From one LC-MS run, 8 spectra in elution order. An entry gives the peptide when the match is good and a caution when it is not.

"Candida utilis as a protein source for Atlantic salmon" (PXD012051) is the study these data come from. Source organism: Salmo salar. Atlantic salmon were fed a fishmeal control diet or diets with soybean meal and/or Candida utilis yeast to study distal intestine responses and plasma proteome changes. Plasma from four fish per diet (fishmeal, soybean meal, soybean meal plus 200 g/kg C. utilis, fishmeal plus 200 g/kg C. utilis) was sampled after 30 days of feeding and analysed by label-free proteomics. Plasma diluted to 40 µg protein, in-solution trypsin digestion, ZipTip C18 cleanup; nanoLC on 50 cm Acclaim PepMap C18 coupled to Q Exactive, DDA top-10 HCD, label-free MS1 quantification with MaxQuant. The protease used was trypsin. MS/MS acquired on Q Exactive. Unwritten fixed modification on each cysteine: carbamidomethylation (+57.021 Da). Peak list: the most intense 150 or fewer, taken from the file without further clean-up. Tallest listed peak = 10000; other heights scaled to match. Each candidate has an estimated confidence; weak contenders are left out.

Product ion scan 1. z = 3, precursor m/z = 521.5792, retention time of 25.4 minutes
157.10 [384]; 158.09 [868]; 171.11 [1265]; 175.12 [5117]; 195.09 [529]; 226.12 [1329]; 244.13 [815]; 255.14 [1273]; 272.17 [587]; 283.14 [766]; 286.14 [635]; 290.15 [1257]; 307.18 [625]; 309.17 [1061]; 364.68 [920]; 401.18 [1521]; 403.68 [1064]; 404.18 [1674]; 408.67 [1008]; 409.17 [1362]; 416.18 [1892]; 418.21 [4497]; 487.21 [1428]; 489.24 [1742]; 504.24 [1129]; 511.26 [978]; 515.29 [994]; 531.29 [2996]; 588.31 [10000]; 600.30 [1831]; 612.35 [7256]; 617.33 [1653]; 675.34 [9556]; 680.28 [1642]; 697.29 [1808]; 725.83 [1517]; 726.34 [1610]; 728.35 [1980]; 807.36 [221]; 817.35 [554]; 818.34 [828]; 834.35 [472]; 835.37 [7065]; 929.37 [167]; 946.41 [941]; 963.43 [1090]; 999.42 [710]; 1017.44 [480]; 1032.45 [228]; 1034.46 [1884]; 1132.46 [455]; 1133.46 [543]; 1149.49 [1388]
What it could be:
- LGDKDAQCSGLQDR	0.99
Molecular formula: C61H103N21O25S
Precursor error: +0.2 ppm
Bond coverage: 12 of 13
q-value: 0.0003
From protein: Leucine-rich repeat-containing protein DDB_G0290503 isoform X1 (LOC106569441, A0ABM3CUI0)
Precursor neutral mass: 1561.716 Da
Marked peaks:
* 158.09 = y1-NH3
* 171.11 = b2
* 175.12 = y1
* 244.13 = int. DK
* 286.14 = b3
* 290.15 = y2
* 364.68 = b7^2
* 401.18 = y3-NH3
* 416.18 = int. GDKD
* 418.21 = y3
* 511.26 = b5-H2O
* 531.29 = y4
* 588.31 = y5
* 600.30 = b6
* 675.34 = y6
* 728.35 = b7
* 817.35 = y7-H2O
* 818.34 = y7-NH3
* 835.37 = y7
* 946.41 = y8-NH3
* 963.43 = y8
* 1017.44 = y9-NH3
* 1032.45 = b10
* 1034.46 = y9
* 1132.46 = y10-NH3
* 1133.46 = y10-NH3+i
* 1149.49 = y10
Likely also present: HGGEQTSHIPSGVPR/3 at m/z 520.26, with b2 195.09, y2 272.17, y5 515.29, y6 612.35, b7 697.29, b8 834.35

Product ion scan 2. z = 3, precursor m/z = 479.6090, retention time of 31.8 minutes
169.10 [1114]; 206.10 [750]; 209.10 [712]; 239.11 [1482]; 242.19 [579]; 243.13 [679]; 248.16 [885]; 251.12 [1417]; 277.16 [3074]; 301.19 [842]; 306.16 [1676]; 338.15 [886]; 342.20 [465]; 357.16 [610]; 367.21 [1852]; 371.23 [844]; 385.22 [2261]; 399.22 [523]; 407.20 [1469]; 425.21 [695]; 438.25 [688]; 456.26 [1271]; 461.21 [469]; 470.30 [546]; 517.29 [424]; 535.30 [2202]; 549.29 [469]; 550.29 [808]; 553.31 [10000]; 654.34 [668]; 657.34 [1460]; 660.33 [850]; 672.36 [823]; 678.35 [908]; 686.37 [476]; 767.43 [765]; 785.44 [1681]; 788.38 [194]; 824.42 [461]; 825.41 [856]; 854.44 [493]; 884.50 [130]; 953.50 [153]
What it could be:
- IKELVDSVPAHTK	0.99
Molecular formula: C64H109N17O20
Precursor error: +1.2 ppm
Bond coverage: 9 of 12
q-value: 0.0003
From protein: Plasma protease C1 inhibitor isoform X1 (LOC106609962, A0ABM3F5N5)
Precursor neutral mass: 1435.805 Da
Marked peaks:
* 169.10 = int. PA
* 209.10 = int. AH
* 239.11 = int. HT
* 242.19 = b2
* 243.13 = int. EL
* 248.16 = y2
* 277.16 = y5^2
* 306.16 = int. PAH
* 342.20 = int. ELV
* 367.21 = y3-H2O
* 371.23 = b3
* 385.22 = y3
* 407.20 = int. PAHT
* 438.25 = y4-H2O
* 456.26 = y4
* 470.30 = int. KELV
* 535.30 = y5-H2O
* 553.31 = y5
* 767.43 = b7-H2O
* 785.44 = b7
* 854.44 = y8
* 884.50 = b8
* 953.50 = y9

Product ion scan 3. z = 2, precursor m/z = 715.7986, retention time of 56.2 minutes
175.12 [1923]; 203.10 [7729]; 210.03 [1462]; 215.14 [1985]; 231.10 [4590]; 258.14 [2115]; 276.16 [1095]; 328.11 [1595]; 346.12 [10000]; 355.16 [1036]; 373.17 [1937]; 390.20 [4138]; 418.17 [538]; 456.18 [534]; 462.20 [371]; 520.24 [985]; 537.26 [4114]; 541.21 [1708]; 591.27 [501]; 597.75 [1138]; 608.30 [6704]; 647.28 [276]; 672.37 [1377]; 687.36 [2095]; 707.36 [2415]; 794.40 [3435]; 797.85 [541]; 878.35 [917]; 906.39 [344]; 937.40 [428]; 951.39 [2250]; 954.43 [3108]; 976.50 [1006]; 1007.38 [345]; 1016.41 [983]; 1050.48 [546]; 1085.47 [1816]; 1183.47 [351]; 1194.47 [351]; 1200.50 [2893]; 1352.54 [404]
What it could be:
- TEDMCSVAFNEK	0.99
Molecular formula: C58H91N15O23S2
Precursor error: -1.9 ppm
Bond coverage: 8 of 11
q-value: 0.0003
From protein: Venom factor isoform X1 (LOC106592053, A0ABM3DZ83)
Precursor neutral mass: 1429.583 Da
Marked peaks:
* 203.10 = a2
* 231.10 = b2
* 258.14 = y2-H2O
* 276.16 = y2
* 328.11 = b3-H2O
* 346.12 = b3
* 373.17 = y3-NH3
* 390.20 = y3
* 418.17 = int. CSVA
* 462.20 = int. AFNE
* 520.24 = y4-NH3
* 537.26 = y4
* 591.27 = y5-NH3
* 608.30 = y5
* 794.40 = y7
* 937.40 = y8-NH3
* 954.43 = y8
* 1085.47 = y9
* 1183.47 = y10-NH3
* 1200.50 = y10

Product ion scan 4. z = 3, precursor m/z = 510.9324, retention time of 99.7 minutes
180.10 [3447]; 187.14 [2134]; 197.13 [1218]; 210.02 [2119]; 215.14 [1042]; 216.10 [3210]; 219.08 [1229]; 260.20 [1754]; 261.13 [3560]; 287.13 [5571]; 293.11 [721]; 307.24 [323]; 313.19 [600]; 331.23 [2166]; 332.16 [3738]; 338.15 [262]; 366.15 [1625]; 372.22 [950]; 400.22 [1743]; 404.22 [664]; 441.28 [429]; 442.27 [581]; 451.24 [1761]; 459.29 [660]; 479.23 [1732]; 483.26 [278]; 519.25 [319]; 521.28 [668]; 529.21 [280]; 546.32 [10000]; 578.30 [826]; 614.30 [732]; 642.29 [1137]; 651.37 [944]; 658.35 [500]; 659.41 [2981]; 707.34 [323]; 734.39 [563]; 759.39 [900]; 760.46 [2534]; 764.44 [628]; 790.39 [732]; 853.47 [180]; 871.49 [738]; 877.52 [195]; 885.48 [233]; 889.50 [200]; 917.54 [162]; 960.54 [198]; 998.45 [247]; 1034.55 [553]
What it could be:
- LM[Oxidation]AFYETISQAIK	0.99
Molecular formula: C70H111N15O21S
Precursor error: -3.0 ppm
Bond coverage: 10 of 12
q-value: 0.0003
From protein: Apolipoprotein A-I (APOA1, B5XBH3)
Precursor neutral mass: 1529.775 Da
Marked peaks:
* 187.14 = int. TI-CO
* 197.13 = b2-CH4SO
* 215.14 = int. TI
* 216.10 = int. SQ
* 219.08 = int. M[Oxidation]A
* 260.20 = y2
* 261.13 = b2
* 287.13 = int. SQA
* 293.11 = int. YE
* 313.19 = int. QAI
* 331.23 = y3
* 332.16 = b3
* 366.15 = int. M[Oxidation]AF
* 400.22 = int. ISQA
* 441.28 = y4-H2O
* 442.27 = y4-NH3
* 451.24 = a4
* 459.29 = y4
* 479.23 = b4
* 529.21 = int. M[Oxidation]AFY
* 546.32 = y5
* 578.30 = b5-CH4SO
* 614.30 = a5
* 642.29 = b5
* 659.41 = y6
* 707.34 = b6-CH4SO
* 760.46 = y7
* 871.49 = y8-H2O
* 889.50 = y8
* 1034.55 = y9-H2O

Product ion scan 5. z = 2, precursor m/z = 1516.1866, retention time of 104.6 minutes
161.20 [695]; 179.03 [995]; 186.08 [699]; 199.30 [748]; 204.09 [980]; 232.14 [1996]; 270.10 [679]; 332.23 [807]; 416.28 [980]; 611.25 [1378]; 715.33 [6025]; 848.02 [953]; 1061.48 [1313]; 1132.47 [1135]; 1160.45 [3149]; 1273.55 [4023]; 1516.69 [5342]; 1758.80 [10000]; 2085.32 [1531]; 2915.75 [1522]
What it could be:
- TCMVSGWSNHLPICEVVSCVPEAADGR	0.60
Precursor neutral mass: 3030.359 Da
Marked peaks:
* 232.14 = y2
* 715.33 = y7
* 1061.48 = y10
* 1160.45 = b10
* 1273.55 = b11
* 1758.80 = y16

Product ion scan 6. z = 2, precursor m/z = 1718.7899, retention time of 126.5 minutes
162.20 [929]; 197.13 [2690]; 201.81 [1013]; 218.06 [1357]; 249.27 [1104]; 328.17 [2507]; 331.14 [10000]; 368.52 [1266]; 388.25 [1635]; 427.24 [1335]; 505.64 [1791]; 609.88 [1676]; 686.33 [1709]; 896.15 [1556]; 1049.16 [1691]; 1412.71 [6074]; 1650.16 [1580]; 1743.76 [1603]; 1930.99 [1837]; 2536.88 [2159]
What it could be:
- CGLVPVM[Oxidation]VEQYDADLCSAPGEASSYYAVAVAK	0.60
Precursor neutral mass: 3435.565 Da
Marked peaks:
* 197.13 = int. VP
* 218.06 = b2
* 331.14 = b3
* 388.25 = y4
* 1412.71 = y14

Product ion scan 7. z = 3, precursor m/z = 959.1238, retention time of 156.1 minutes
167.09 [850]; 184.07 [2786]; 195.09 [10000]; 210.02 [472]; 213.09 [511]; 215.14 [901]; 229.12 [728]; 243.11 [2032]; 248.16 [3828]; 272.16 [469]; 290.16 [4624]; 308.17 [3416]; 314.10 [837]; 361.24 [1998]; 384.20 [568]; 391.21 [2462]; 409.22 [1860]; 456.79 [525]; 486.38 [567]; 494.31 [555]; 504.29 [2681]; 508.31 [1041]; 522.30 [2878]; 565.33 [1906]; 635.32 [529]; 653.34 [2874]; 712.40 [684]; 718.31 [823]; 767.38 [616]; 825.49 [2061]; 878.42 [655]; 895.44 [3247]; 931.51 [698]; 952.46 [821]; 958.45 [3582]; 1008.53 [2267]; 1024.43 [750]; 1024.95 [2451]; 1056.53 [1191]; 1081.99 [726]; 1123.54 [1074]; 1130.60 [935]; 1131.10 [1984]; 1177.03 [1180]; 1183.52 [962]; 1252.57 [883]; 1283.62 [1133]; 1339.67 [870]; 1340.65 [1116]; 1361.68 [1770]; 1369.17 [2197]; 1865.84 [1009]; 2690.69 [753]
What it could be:
- HGITIMNQIDDCVGH[Oxidation]LDDLFGFLTK	0.90
Molecular formula: C126H195N33O40S2
Precursor error: -6.4 ppm
Bond coverage: 15 of 24
From protein: Hemoglobin subunit alpha-4 (HBA4, C0H789)
Precursor neutral mass: 2874.350 Da
Marked peaks:
* 167.09 = a2
* 195.09 = b2
* 215.14 = int. IT
* 229.12 = int. ID
* 243.11 = int. NQ
* 248.16 = y2
* 272.16 = int. GIT
* 290.16 = b3-H2O
* 308.17 = b3
* 361.24 = y3
* 384.20 = b7^2
* 391.21 = b4-H2O
* 409.22 = b4
* 494.31 = a5
* 504.29 = b5-H2O
* 508.31 = y4
* 522.30 = b5
* 565.33 = y5
* 653.34 = b6
* 712.40 = y6
* 767.38 = b7
* 825.49 = y7
* 878.42 = b8-NH3
* 895.44 = b8
* 1008.53 = b9
* 1123.54 = b10
* 1361.68 = y12-NH3

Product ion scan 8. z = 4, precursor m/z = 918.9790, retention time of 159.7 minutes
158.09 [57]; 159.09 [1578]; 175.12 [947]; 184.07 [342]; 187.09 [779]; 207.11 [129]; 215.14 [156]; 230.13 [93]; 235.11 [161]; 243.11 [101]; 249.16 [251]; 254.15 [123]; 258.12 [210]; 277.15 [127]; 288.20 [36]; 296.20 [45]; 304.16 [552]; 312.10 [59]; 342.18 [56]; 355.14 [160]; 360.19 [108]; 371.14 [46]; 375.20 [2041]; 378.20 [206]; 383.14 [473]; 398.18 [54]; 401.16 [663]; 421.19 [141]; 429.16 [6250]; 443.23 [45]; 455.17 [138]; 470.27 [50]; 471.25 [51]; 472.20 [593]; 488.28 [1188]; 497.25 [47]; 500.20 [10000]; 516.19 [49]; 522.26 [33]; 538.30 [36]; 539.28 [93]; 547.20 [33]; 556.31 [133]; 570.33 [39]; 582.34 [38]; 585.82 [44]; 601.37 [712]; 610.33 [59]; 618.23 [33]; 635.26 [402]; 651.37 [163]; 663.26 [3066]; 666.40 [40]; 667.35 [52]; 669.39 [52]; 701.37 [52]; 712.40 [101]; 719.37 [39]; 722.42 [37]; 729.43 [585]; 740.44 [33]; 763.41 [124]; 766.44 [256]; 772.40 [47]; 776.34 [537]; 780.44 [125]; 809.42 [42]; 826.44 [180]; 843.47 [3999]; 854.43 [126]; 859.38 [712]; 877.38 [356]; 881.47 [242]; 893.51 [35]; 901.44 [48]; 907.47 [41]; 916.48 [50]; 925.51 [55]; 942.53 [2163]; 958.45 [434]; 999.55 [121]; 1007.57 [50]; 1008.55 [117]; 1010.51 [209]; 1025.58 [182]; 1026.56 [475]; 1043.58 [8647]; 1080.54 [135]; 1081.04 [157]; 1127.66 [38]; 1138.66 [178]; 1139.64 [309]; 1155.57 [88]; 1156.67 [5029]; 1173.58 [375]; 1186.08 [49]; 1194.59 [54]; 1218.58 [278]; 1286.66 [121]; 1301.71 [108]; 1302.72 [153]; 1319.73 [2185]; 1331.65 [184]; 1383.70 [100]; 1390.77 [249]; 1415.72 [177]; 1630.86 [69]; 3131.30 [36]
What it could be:
- LPWNVGLLNYETIAEETVSKEIYEDTYTLLR	0.90
Molecular formula: C168H258N38O54
Precursor error: +7.0 ppm
Bond coverage: 13 of 30
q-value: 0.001
From protein: Complement component C9 (c9, A0A1S3LT49)
Precursor neutral mass: 3671.887 Da
Marked peaks:
* 158.09 = y1-NH3
* 159.09 = immonium W
* 175.12 = y1
* 288.20 = y2
* 582.34 = a5
* 610.33 = b5
* 667.35 = b6
* 763.41 = b7-NH3
* 766.44 = y6
* 772.40 = y12^2
* 780.44 = b7
* 881.47 = y7
* 907.47 = y15-NH3^2
* 1007.57 = b9
* 1010.51 = y8
* 1080.54 = y18^2
* 1081.04 = y18^2+i
* 1155.57 = y9-H2O
* 1173.58 = y9
* 1286.66 = y10
* 1383.70 = b12-NH3
Likely also present: QMWAYITVNQLLAER/2 at m/z 918.48, with y2 304.16, y3 375.20, y4 488.28, y5 601.37, y6 729.43, y7 843.47, y8 942.53, y9 1043.58, y10 1156.67, y11 1319.73, y12 1390.77